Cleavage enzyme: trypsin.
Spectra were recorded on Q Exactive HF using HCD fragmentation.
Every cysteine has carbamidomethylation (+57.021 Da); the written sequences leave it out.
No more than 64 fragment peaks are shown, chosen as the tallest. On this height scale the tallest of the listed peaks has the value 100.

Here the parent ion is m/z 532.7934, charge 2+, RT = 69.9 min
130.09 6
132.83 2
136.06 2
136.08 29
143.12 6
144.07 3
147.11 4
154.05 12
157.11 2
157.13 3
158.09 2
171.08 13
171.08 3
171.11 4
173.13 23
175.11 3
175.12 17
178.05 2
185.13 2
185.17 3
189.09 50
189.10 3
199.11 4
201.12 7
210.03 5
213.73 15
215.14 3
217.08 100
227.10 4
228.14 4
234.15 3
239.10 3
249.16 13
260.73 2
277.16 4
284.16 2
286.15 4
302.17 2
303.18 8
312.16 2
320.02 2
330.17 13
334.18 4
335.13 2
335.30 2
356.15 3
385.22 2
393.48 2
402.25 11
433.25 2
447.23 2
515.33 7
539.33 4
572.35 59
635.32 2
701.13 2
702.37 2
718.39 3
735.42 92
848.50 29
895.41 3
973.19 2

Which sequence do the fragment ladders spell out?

Precursor: m/z 532.7934; charge: 2+; neutral mass: 1063.572 Da.

y series, read from the C-terminus, beginning at water plus a proton (19.018):
y1 175.12: +156.10 = R
y2 303.18: +128.06 = Q
y3 402.25: +99.07 = V
y4 515.33: +113.08 = L/I
y5 572.35: +57.02 = G
y6 735.42: +163.07 = Y
y7 848.50: +113.08 = L/I
What is left from the last y ion to MH+: 216.08 = a gap (could be D + T, or E + S, in either order)

Take a proton (1.007) as the start and read the b series from the N-terminus:
b2 217.08: +216.07 = a gap (could be D + T, or E + S, in either order)
b3 330.17: +113.09 = L/I

Result: [216.07 Da]LYGLVQR, incomplete where a mass is shown. Read L as L or I.

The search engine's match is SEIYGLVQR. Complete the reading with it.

The gap of 216.07 is SE, calculated 216.075.
Calculated mass 1063.566 Da; observed 1063.572 Da.

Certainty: 99%
Fragment assignments: 217.08 -> b2, 735.42 -> y6, 572.35 -> y5, 189.09 -> a2, 848.50 -> y7, 136.08 -> imm Y, 175.12 -> y1, 249.16 -> internal IY-CO, 330.17 -> b3, 402.25 -> y3, 303.18 -> y2, 515.33 -> y4, 143.12 -> internal GL-CO, 334.18 -> internal IYG, 277.16 -> internal IY, 286.15 -> y2-NH3, 228.14 -> internal VQ, 171.11 -> internal GL, 718.39 -> y6-NH3, 312.16 -> b3-H2O, 302.17 -> a3, 157.11 -> y1-H2O, 158.09 -> y1-NH3, 433.25 -> internal YGLV, 385.22 -> y3-NH3